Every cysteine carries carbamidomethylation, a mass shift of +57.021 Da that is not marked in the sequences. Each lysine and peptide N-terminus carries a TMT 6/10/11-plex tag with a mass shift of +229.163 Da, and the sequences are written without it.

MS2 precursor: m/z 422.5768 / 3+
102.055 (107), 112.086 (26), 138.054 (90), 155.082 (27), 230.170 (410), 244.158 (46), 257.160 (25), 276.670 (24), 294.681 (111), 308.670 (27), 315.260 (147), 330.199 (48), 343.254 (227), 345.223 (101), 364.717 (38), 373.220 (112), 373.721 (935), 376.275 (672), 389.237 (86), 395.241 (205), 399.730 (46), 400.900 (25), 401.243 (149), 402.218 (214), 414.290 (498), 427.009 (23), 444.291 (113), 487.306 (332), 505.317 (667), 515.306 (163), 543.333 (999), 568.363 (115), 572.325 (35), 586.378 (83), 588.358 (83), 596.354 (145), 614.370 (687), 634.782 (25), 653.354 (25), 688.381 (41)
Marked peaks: {"376.275": "y1", "505.317": "y2", "343.254": "b1", "414.290": "b2", "543.333": "b3", "614.370": "b4", "487.306": "y2-H2O", "244.158": "y2-H2O²⁺", "588.358": "y3-CH4SO", "596.354": "b4-H2O", "315.260": "a1", "586.378": "a4", "401.243": "p-CH4SO³⁺", "102.055": "Imm-E", "230.170": "whole tag"}
Likeliest peptide: IAEAM[Oxidation]EK [low, 50%] / LAEAM[Oxidation]EK [low, 50%]
Neutral mass: 1264.709 Da

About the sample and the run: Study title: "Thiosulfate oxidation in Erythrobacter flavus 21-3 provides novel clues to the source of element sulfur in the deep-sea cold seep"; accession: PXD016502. The sample is from Qipengyuania flava. Peptides were generated by digestion with trypsin. Instrument: Q Exactive Plus, HCD.